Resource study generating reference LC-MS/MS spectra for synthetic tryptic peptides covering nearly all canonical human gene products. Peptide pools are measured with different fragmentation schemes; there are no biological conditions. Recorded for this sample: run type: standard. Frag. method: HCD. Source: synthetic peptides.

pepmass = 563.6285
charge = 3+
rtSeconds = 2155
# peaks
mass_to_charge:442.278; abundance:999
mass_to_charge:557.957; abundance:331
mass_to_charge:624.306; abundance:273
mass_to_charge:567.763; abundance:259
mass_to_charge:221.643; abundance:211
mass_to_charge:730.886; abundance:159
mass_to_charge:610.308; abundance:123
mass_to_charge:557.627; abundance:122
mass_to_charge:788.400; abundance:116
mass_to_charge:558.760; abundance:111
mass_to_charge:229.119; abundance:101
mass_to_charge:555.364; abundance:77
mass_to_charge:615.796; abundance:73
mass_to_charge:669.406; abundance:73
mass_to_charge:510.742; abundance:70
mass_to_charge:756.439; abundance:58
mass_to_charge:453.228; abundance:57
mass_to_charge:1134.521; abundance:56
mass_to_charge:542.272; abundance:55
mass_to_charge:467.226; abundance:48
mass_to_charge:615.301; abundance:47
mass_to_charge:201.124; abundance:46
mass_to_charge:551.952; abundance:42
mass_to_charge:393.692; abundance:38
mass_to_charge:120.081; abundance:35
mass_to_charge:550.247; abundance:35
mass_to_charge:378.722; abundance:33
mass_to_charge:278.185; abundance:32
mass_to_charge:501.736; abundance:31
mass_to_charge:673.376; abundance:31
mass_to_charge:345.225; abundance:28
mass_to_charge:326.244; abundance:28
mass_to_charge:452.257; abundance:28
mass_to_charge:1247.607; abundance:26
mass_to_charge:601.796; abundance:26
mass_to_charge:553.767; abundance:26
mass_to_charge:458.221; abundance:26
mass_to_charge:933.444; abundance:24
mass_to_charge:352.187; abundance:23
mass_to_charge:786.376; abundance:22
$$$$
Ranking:
  LDDQRASFSNLPGLR (confident, 99%)
Elemental formula: C72H117N23O24 | Theoretical neutral mass: 1687.8642 Da | Precursor mass error: -0.3 ppm | Bond coverage: 9 of 14 | Precursor neutral mass: 1687.864 Da | Residues whose order the peaks leave open: Q4-S7, G13-R15
Identified fragments: y_3 345.225, y_4 442.278, y_4²⁺ 221.643, y_5 555.364, y_5²⁺ 278.185, y_6 669.406, y_7 756.439, y_7²⁺ 378.722, y_8²⁺ 452.257, y_12²⁺ 673.376, y_13²⁺ 730.886, y_14²⁺ 788.400, b_2 229.119, b_7 786.376, b_7²⁺ 393.692, b_8 933.444, b_8²⁺ 467.226, b_9²⁺ 510.742, b_10 1134.521, b_10²⁺ 567.763, b_11 1247.607, b_11²⁺ 624.306, b_8-H2O²⁺ 458.221, b_9-H2O²⁺ 501.736, b_10-H2O²⁺ 558.760, b_11-H2O²⁺ 615.301, b_11-NH3²⁺ 615.796, a_2 201.124, precursor-H2O³⁺ 557.627, precursor-NH3³⁺ 557.957, imm. F 120.081